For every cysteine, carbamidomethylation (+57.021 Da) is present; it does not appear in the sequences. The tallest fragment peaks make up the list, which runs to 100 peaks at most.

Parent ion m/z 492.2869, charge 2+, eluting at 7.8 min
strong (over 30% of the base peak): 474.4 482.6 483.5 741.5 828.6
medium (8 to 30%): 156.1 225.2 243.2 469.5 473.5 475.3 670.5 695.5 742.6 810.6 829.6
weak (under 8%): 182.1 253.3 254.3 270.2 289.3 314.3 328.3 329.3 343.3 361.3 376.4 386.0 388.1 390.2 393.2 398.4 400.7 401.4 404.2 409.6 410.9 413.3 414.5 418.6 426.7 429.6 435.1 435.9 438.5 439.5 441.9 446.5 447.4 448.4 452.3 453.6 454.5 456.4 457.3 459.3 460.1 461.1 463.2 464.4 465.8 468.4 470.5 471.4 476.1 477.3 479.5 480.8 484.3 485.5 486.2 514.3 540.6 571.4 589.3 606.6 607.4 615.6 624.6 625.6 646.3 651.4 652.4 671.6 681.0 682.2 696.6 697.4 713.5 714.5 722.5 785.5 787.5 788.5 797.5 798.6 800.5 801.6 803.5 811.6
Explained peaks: [(156.1, "y1"), (225.2, "y2-H2O"), (243.2, "y2"), (253.3, "b2-NH3"), (270.2, "b2"), (314.3, "y3"), (413.3, "y4"), (483.5, "parent-H2O^2"), (514.3, "y5"), (571.4, "b5"), (670.5, "b6"), (671.6, "b6 M+1"), (714.5, "y7"), (741.5, "b7"), (742.6, "b7 M+1"), (810.6, "b8-H2O"), (828.6, "b8"), (829.6, "b8 M+1")]
Interpretation: LRVTTVASH
P(correct): 99%
Modifications: none
Molecular formula: C42H74N14O13
Protein: Clusterin (CLU, P10909)
Position in protein: 384-392
Organism: Homo sapiens
Peptide ends: one end was not made by the enzyme
Stretches of unproven order: L1-R2, V3-T4

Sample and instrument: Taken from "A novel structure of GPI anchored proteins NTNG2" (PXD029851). This one is from Homo sapiens. Sample details: strain: Expi293F; material: purified protein from PI-PLC-released cell supernatant; genotype: transient expression of HA-NTNG2; extract: HA affinity purification, in-gel chymotrypsin digest. Enzyme: chymotrypsin. Mass spectrometer: LTQ Orbitrap Velos. Fragment m/z values are accurate only to about 0.5.